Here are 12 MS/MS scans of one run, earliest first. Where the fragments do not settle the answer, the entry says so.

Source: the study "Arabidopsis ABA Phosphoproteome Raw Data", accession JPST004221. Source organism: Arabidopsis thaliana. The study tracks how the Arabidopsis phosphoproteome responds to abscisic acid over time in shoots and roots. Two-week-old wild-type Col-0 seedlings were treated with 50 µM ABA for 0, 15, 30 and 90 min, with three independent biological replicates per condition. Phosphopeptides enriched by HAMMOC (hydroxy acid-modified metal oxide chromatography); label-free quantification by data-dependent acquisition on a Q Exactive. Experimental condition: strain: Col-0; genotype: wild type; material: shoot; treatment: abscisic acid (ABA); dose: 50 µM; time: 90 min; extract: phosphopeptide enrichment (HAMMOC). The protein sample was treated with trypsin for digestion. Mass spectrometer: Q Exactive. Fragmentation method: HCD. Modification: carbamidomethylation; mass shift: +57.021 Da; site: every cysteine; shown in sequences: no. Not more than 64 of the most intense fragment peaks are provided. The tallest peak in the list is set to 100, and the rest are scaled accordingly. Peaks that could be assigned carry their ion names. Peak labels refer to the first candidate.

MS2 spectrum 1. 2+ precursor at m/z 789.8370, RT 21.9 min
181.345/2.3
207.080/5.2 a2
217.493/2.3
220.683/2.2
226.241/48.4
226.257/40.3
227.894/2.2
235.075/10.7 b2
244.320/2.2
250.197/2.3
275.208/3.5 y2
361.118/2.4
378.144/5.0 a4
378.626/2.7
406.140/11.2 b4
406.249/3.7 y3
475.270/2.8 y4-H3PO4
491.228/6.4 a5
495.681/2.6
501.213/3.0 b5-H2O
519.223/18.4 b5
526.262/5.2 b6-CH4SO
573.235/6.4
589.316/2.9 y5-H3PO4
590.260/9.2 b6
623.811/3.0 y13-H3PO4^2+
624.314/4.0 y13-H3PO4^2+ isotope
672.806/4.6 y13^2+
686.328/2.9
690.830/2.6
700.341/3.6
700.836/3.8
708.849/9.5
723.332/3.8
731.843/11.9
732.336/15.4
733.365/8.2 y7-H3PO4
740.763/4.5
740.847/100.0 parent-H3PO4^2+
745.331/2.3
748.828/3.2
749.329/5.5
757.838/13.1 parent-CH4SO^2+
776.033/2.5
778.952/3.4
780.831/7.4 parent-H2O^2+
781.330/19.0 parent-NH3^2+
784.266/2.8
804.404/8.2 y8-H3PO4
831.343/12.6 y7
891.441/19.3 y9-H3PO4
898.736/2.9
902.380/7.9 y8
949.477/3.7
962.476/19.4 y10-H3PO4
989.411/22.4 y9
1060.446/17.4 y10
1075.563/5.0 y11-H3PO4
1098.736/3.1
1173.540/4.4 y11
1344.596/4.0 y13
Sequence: M(ox)SGNLASAGSNS(ph)MKK
Assignment confidence: probable, 90%
Runners-up: M(ox)SGNLASAGS(ph)NSMKK - unlikely, 10%
Positional isomers that this scan does not fully resolve.
Mass error: +1.0 ppm
Precursor neutral mass: 1577.659 Da
Stretches of unproven order: M1-S2, G3-N4, G9-S12

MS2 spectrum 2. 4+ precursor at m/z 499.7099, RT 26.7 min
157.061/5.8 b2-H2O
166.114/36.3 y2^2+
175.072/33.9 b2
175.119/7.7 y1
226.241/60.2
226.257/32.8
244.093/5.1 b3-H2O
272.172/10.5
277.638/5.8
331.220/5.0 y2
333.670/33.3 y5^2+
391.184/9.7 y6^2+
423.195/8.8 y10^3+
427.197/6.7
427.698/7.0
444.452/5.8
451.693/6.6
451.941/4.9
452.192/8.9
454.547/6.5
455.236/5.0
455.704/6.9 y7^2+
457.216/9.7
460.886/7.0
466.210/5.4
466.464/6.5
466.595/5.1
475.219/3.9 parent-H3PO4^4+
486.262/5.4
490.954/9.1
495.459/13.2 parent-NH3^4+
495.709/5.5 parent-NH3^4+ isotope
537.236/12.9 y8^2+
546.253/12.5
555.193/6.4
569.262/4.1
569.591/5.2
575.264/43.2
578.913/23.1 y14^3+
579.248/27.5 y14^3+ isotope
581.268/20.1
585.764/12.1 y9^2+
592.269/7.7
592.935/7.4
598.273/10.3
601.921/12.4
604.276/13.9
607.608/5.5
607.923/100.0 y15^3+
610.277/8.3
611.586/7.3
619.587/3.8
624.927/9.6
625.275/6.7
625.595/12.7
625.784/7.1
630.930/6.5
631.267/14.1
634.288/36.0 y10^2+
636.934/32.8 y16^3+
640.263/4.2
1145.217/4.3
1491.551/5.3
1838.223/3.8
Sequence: SSSGSRS(ph)PPYEDGYDRR
Assignment confidence: likely, 70%
Runners-up: SSSGS(ph)RSPPYEDGYDRR - unlikely, 15%; SSS(ph)GSRSPPYEDGYDRR - unlikely, 10%
Positional isomers that this scan does not fully resolve.
Precursor neutral mass: 1994.810 Da

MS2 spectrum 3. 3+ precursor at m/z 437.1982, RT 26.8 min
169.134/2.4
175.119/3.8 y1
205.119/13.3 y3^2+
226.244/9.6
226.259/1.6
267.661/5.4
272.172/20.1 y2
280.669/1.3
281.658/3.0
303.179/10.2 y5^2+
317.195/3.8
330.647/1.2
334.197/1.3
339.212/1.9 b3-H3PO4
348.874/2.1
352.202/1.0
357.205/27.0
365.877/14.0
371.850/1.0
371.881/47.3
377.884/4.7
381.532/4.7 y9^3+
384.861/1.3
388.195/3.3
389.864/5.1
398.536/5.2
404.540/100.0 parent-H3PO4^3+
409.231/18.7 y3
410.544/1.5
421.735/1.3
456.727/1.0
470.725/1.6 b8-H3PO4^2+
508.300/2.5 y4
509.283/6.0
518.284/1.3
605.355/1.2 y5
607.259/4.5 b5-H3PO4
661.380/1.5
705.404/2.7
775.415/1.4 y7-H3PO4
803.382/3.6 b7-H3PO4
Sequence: S(ph)LRTS(ph)PVHPR
Assignment confidence: likely, 80%
Runners-up: S(ph)LRT(ph)SPVHPR - unlikely, 15%
Positional isomers that this scan does not fully resolve.
Precursor neutral mass: 1308.573 Da

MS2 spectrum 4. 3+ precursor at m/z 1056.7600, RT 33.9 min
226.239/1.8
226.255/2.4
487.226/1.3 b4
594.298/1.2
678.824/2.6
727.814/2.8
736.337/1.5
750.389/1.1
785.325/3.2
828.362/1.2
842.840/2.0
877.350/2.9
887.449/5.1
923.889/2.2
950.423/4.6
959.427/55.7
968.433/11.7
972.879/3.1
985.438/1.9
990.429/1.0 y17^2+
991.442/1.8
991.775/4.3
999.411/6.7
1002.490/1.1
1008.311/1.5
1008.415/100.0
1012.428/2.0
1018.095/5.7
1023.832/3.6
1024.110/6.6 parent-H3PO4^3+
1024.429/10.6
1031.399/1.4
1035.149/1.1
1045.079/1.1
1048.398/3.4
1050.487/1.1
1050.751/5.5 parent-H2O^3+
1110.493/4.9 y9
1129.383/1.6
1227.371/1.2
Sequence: ENSRPS(ph)TAS(ph)VSDVSENHTPETNNEHNR
Assignment confidence: unlikely, 10%
Runners-up: ENSRPS(ph)TASVSDVSENHT(ph)PETNNEHNR - unlikely, 10%; ENSRPS(ph)T(ph)ASVSDVSENHTPETNNEHNR - unlikely, 5%
Positional isomers that this scan does not fully resolve.
Precursor neutral mass: 3167.258 Da

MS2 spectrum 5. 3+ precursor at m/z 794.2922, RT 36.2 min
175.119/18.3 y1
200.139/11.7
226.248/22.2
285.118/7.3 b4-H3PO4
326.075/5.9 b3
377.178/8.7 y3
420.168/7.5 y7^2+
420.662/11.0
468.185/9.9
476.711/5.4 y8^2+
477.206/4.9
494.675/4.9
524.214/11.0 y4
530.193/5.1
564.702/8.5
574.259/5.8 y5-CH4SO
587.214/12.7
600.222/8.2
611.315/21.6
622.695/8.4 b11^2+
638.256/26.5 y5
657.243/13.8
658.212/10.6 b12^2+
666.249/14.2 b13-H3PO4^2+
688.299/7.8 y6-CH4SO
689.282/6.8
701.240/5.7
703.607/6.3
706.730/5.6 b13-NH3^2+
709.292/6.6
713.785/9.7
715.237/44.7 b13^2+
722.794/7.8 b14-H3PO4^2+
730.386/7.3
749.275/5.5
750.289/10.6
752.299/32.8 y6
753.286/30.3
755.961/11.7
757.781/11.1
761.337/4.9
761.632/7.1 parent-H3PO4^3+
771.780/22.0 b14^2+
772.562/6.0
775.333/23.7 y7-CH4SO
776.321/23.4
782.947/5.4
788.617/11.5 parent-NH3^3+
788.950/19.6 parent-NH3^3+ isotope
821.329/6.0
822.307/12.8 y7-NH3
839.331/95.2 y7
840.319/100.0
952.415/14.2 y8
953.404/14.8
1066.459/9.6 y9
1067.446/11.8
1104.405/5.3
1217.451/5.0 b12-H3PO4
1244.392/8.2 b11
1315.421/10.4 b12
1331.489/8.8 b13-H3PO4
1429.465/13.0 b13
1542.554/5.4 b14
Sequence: AS(ph)SGIEAHS(ph)DEANISNNM(ox)SDR
Assignment confidence: possible, 45%
Runners-up: ASS(ph)GIEAHS(ph)DEANISNNM(ox)SDR - possible, 40%
Positional isomers that this scan does not fully resolve.
Precursor neutral mass: 2379.855 Da

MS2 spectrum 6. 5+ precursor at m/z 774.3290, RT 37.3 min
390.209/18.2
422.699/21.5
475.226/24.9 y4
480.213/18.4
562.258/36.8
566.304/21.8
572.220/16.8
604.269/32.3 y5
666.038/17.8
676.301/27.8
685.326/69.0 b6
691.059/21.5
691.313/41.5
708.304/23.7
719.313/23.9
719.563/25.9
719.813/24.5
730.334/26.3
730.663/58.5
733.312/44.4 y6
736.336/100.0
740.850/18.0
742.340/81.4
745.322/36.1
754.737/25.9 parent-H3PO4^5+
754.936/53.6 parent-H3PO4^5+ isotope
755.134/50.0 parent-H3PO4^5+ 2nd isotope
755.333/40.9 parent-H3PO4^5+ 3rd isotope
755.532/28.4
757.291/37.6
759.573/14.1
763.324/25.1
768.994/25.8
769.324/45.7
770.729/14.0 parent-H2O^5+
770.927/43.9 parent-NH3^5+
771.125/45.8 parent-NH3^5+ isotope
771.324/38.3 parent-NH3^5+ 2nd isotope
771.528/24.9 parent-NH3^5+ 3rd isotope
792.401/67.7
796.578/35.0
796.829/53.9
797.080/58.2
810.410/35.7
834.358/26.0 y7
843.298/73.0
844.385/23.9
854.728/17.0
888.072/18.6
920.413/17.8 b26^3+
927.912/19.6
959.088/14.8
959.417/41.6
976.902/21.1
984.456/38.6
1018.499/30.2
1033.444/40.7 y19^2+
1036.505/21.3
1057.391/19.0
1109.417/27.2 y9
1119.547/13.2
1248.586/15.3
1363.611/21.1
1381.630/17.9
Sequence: STRPQDAGPHARPPS(ph)S(ph)SGRSVEGQGVDCTEEANDR
Assignment confidence: unlikely, 20%
Runners-up: S(ph)T(ph)RPQDAGPHARPPSSSGRSVEGQGVDCTEEANDR - unlikely, 5%; S(ph)TRPQDAGPHARPPSS(ph)SGRSVEGQGVDCTEEANDR - unlikely, 5%
Positional isomers that this scan does not fully resolve.
Precursor neutral mass: 3866.609 Da

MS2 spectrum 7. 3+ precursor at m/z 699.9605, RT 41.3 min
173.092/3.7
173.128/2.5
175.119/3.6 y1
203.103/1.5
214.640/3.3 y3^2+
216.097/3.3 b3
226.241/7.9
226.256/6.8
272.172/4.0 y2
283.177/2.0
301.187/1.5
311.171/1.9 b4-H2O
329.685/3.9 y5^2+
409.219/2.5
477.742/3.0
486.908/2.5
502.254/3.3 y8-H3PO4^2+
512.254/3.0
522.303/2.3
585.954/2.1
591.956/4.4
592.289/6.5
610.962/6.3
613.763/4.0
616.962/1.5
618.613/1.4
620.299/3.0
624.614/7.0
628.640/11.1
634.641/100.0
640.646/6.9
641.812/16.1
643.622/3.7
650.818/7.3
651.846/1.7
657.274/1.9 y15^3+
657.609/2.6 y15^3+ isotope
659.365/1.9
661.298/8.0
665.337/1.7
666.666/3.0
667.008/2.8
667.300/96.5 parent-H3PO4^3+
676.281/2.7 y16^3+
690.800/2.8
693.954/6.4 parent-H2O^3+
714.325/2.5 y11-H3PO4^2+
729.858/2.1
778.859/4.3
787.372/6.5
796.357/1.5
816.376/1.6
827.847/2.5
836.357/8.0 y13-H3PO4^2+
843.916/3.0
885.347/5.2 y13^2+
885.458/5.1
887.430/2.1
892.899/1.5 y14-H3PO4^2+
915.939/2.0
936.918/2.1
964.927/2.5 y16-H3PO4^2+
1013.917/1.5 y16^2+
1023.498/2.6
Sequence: AGSIDETRS(ph)FES(ph)TERPR
Assignment confidence: possible, 60%
Runners-up: AGSIDET(ph)RSFES(ph)TERPR - unlikely, 25%
Positional isomers that this scan does not fully resolve.
Precursor neutral mass: 2096.860 Da

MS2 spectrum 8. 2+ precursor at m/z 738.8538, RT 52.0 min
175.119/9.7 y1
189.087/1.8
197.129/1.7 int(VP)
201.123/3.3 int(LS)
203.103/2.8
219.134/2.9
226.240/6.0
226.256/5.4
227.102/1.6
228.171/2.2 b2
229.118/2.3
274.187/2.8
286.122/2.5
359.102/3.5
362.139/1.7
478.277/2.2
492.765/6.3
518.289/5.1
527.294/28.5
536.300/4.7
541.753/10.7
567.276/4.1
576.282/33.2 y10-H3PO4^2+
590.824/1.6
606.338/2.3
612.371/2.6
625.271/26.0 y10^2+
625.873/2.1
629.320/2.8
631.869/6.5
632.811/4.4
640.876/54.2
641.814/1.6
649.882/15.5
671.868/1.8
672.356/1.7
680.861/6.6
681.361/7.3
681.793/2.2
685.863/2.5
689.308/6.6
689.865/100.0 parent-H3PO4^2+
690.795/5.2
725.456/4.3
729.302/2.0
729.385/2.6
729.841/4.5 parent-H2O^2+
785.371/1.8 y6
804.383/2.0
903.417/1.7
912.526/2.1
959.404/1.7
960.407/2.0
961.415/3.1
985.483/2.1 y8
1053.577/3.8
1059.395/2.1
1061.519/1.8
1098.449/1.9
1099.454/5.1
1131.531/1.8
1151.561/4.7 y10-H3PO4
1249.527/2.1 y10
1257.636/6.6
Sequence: KVPS(ph)LSSLS(ph)SRR
Assignment confidence: unlikely, 20%
Runners-up: KVPS(ph)LSSLSS(ph)RR - unlikely, 20%; KVPSLSS(ph)LS(ph)SRR - unlikely, 10%; KVPSLSS(ph)LSS(ph)RR - unlikely, 10%
Positional isomers that this scan does not fully resolve.
Precursor neutral mass: 1475.693 Da

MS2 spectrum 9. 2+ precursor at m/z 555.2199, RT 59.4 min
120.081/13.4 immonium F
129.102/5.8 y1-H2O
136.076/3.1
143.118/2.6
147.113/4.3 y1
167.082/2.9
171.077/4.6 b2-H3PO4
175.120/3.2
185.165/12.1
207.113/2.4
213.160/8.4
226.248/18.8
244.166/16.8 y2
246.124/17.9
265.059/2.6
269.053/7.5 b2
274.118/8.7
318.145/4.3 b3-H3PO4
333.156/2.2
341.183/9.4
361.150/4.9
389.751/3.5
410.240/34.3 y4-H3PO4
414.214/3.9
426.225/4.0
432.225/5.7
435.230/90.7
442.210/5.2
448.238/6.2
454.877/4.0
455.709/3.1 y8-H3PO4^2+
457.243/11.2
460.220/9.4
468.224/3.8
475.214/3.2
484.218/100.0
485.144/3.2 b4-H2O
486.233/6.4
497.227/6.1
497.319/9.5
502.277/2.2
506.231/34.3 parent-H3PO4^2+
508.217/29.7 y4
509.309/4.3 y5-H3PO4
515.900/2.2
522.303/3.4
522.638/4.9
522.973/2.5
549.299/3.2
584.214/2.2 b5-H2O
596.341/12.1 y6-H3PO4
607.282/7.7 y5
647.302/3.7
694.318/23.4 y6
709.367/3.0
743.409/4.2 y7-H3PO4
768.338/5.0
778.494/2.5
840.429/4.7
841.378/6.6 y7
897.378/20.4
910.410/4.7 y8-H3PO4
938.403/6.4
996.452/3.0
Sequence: TS(ph)FSVPS(ph)PK
Assignment confidence: probable, 95%
Mass error: +0.8 ppm
Precursor neutral mass: 1108.425 Da
Stretches of unproven order: T1-S2, P6-S7

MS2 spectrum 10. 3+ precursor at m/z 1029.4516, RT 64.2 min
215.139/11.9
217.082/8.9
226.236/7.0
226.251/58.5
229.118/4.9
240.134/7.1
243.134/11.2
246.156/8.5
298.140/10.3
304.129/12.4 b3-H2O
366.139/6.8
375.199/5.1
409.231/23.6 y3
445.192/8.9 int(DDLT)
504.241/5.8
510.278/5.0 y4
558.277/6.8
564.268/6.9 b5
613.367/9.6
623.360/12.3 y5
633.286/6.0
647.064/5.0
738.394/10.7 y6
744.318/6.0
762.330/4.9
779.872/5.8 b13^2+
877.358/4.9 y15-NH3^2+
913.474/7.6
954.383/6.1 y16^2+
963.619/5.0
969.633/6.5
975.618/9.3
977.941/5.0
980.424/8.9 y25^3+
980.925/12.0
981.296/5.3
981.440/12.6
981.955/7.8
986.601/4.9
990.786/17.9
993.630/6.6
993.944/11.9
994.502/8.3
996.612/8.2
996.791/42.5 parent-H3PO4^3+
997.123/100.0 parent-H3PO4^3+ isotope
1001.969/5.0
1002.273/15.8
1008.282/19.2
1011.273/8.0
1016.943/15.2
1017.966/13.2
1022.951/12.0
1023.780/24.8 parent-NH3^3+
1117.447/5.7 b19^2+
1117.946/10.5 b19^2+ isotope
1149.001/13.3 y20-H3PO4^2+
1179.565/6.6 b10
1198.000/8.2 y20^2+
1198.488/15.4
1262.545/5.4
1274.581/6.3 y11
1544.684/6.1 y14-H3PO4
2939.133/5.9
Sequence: FSSLEKPQFDHQNSS(ph)GSNYDDLTPHR
Assignment confidence: possible, 60%
Runners-up: FSSLEKPQFDHQNS(ph)SGSNYDDLTPHR - unlikely, 25%
Positional isomers that this scan does not fully resolve.
Precursor neutral mass: 3085.333 Da

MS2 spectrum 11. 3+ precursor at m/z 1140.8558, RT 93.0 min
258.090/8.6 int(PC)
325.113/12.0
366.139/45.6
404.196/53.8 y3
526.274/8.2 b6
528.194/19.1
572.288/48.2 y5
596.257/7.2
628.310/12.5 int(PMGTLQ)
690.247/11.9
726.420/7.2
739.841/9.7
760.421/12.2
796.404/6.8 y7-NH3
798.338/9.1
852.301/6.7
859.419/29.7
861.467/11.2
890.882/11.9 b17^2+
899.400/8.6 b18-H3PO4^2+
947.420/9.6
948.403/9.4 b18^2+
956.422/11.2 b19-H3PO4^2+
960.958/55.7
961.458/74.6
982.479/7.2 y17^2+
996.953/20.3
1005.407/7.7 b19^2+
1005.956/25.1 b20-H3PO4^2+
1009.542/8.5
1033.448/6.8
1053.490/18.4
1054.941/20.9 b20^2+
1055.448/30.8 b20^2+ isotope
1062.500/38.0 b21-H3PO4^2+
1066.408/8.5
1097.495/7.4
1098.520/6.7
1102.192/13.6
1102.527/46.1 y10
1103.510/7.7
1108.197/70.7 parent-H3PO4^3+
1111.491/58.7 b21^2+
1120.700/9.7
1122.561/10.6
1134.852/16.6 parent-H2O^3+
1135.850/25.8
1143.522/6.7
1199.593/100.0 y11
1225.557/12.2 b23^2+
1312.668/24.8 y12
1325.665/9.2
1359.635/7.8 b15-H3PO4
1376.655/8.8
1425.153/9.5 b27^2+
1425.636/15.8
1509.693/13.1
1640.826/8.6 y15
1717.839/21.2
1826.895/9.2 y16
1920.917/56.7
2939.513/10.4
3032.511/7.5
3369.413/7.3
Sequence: RAPGGSPTYS(ph)TGSSAHWDNVIPMGTLQPAPCK
Assignment confidence: unlikely, 30%
Runners-up: RAPGGSPT(ph)YSTGSSAHWDNVIPMGTLQPAPCK - unlikely, 30%; RAPGGSPTYSTGS(ph)SAHWDNVIPMGTLQPAPCK - unlikely, 10%; RAPGGSPTYST(ph)GSSAHWDNVIPMGTLQPAPCK - unlikely, 5%
Positional isomers that this scan does not fully resolve.
Precursor neutral mass: 3419.546 Da

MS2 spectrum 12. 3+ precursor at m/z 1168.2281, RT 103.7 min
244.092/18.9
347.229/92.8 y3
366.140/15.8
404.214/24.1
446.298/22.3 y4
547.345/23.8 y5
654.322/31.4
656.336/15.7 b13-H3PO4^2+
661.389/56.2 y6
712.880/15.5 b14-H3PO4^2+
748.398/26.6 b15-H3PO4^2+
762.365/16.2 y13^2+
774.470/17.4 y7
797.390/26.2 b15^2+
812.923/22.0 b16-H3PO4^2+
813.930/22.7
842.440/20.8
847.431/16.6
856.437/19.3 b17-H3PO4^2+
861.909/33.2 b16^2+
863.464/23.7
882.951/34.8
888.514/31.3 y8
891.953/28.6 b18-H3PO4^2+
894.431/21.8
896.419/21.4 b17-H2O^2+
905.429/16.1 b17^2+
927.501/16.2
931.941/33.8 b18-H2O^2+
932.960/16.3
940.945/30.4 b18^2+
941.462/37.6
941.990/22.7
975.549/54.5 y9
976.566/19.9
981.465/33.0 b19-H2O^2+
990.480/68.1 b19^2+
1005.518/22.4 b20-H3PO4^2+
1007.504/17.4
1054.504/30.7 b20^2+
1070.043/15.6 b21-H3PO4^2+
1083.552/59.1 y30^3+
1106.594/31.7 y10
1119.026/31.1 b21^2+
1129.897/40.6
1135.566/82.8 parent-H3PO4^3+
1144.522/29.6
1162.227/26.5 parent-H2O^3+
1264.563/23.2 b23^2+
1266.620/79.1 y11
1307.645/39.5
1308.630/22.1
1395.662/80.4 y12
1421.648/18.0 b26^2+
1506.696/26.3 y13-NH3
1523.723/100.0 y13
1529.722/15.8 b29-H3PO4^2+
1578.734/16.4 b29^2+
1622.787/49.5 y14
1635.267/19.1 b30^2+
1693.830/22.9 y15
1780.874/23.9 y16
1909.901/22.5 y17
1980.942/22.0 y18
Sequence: SS(ph)PPPEKPTAHLSLAESAVQECMSNINTVISK
Assignment confidence: possible, 60%
Runners-up: SSPPPEKPTAHLS(ph)LAESAVQECMSNINTVISK - unlikely, 20%; SSPPPEKPT(ph)AHLSLAESAVQECMSNINTVISK - unlikely, 15%
Positional isomers that this scan does not fully resolve.
Precursor neutral mass: 3501.662 Da